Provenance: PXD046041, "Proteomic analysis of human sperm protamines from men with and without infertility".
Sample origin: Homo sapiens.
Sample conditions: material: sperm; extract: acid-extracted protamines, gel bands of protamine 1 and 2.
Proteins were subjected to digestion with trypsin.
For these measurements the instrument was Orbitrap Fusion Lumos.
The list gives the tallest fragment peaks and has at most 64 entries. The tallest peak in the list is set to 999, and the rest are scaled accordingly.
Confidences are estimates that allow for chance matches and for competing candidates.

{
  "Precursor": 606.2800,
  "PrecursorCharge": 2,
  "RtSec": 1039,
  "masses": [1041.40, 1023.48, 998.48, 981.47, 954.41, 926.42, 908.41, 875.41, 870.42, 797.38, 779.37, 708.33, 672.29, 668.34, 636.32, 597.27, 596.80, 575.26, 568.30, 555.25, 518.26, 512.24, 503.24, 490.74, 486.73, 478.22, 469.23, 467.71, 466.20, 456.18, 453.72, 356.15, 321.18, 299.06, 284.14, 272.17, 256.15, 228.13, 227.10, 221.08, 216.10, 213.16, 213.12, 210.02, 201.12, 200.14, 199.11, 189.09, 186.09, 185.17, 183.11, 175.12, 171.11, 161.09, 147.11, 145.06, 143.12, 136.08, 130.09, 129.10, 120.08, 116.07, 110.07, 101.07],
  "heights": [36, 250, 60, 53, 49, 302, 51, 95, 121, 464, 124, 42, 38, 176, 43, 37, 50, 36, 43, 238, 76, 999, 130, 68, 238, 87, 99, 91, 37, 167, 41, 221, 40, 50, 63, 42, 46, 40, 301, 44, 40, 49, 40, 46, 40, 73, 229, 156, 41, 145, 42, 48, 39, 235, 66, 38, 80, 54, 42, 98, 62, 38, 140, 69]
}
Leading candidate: TSPEELVNDHA
Reliability: secure
Alternatives: none
Modified residues: none
Precursor error: -0.9 ppm
Share of listed intensity explained: 66%
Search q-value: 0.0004
Order not fixed by the main ion series: T1-S2, D9-A11
What each peak is: H immonium = 110.07 | a2 = 161.09 | int LV-CO = 185.17 | b2 = 189.09 | int PE-CO = 199.11 | int LV = 213.16 | int PE = 227.10 | int PEE = 356.15 | y4 = 456.18 | int VNDH = 466.20 | int PEEL = 469.23 | y9-H2O^2+ = 503.24 | y9^2+ = 512.24 | y5 = 555.25 | int PEELV = 568.30 | prec-H2O^2+ = 597.27 | y6 = 668.34 | y7-H2O = 779.37 | y7 = 797.38 | b8 = 870.42 | y8-H2O = 908.41 | y8 = 926.42 | y9 = 1023.48